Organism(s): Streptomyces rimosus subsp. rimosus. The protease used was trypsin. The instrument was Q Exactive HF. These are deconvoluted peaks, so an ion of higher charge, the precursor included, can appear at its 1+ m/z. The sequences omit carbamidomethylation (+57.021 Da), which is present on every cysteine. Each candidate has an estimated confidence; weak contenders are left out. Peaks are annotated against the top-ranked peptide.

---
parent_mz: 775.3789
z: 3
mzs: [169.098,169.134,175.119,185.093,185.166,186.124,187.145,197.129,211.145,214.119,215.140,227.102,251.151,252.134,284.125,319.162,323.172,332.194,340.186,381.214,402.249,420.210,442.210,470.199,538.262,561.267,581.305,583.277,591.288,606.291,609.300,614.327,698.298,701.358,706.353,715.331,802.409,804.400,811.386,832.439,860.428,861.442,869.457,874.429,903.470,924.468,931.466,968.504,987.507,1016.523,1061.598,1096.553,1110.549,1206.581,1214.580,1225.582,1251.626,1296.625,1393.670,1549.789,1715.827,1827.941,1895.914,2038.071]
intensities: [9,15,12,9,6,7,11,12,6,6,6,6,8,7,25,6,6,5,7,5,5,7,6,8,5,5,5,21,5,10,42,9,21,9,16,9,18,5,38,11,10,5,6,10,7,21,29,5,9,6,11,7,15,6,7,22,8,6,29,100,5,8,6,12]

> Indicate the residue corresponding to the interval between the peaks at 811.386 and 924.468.
The observed gap, 113.082, agrees with the residue mass of leucine or isoleucine (L/I), 113.084.

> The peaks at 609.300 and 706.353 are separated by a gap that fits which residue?
The peaks are 97.053 apart, matching proline (P) with residue mass 97.053.

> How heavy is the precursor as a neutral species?
Mass (neutral) 2323.115 Da, computed as (m/z − 1.00728) × 3.

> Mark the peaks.
- y3 +GDK, 319.162
- y4 +T, 420.210
- y5 +Y, 583.277
- y6 +D, 698.298
- y7 +L, 811.386
- y8 +L, 924.468
- y9 +W, 1110.549
- y10 +D, 1225.582
- y11 +A, 1296.625
- y12 +P, 1393.670
- y16, 1715.827
- b2 +LH, 251.151
- b5 +ATD, 538.262
- b6 +A, 609.300
- b7 +P, 706.353
- b9 +PG, 860.428
- b10 +A, 931.466
- b13 +PAD, 1214.580
- b6-H2O, 591.288
- a6, 581.305
- a9, 832.439
- a10, 903.470
- int(AP), 169.098
- int(PPG), 252.134
- int(DAP), 284.125
- int(APPG), 323.172

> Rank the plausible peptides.
LHATDAPPGAPADWLLDYTGDK
Conf.: almost certain
Other candidates: n/a

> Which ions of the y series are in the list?
y3, y4, y5, y6, y7, y8, y9, y10, y11, y12 and y16.

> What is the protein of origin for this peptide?
Maleylpyruvate isomerase family mycothiol-dependent enzyme (SRIMR7_28750, A0ABY3Z8P5), residues 192 to 213.